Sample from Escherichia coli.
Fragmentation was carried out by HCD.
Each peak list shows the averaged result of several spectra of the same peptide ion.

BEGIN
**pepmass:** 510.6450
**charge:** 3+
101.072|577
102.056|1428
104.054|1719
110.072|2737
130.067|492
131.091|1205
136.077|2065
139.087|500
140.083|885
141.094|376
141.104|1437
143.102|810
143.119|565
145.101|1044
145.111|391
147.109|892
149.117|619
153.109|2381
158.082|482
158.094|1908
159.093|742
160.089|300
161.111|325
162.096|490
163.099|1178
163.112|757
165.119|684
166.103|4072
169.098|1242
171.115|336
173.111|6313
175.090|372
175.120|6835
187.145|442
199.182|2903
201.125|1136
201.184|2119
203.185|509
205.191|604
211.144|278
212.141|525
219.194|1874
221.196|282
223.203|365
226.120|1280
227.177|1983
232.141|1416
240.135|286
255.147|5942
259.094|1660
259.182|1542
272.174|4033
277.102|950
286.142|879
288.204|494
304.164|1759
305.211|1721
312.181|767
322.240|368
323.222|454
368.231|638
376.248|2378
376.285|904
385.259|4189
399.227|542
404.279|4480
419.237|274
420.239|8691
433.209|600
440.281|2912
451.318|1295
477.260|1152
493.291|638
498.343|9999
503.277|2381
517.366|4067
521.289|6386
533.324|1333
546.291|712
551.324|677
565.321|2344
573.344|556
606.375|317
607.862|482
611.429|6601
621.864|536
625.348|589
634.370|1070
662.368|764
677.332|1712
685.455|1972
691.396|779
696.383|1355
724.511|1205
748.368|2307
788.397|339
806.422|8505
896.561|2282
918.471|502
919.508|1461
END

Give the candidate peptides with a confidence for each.
[iTRAQ8plex]-DTIGDIIILPR (99%)

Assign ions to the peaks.
143.119  int IG-28
158.094  y1-17
171.115  int IG
175.120  y1
199.182  int II-28
211.144  int LP
227.177  int II
255.147  y2-17
272.174  y2
286.142  int IGD
305.211  cleaved tag
368.231  y3-17
385.259  y3
399.227  int IGDI
420.239  b1
493.291  a2
498.343  y4
503.277  b2-18
521.289  b2
606.375  a3
611.429  y5
634.370  b3
691.396  b4
724.511  y6
806.422  b5
896.561  y8
919.508  b6

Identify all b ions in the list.
b1, b2, b3, b4, b5 and b6.